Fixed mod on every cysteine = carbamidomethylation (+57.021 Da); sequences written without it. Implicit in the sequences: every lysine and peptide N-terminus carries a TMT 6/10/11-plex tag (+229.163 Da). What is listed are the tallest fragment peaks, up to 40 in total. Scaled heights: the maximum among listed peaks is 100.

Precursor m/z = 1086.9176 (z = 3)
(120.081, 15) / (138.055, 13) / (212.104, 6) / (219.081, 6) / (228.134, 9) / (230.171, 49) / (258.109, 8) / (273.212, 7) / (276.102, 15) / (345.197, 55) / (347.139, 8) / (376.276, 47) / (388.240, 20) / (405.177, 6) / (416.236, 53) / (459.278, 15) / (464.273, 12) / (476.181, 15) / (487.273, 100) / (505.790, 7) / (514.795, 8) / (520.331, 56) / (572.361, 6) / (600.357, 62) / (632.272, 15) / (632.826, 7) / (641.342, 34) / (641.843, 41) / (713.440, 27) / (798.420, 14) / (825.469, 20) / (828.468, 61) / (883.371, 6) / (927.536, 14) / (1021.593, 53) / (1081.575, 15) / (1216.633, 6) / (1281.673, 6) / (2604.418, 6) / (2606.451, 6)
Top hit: DAAIIDVTSSFTSLVLDNVNRYDSGK
Estimated confidence: 90%
Also possible: n/a
PTMs: only the fixed ones | Chemical formula: C137[13C]8H234N34[15N]2O48 | Monoisotopic mass: 3257.7185 Da | Mass error: +3.8 ppm | Intensity explained: 74% | Backbone bonds with an ion: 11 of 25 | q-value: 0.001
Explained peaks:
* 120.081 = immonium F
* 230.171 = cleaved tag
* 345.197 = b1
* 376.276 = y1
* 388.240 = a2
* 416.236 = b2
* 459.278 = a3
* 487.273 = b3
* 520.331 = y3
* 572.361 = a4
* 600.357 = b4
* 632.826 = y9-NH3^2
* 641.342 = y9^2
* 641.843 = y9^2+i
* 713.440 = b5
* 798.420 = y5
* 828.468 = b6
* 927.536 = b7
* 1281.673 = y9

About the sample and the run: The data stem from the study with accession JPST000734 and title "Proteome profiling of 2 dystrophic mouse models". This sample is of Mus musculus origin. Sample details: strain: C57BL/6 background; material: tibialis anterior muscle; health: mixed: healthy and Duchenne muscular dystrophy models; time: 80 weeks of age; multiplexed genotypes: wild type, mdx, mdx52 (3 mice each); fraction: IEF fraction 66. Proteins were cut into peptides with trypsin. Fragmentation was carried out by HCD, with Q Exactive as the instrument.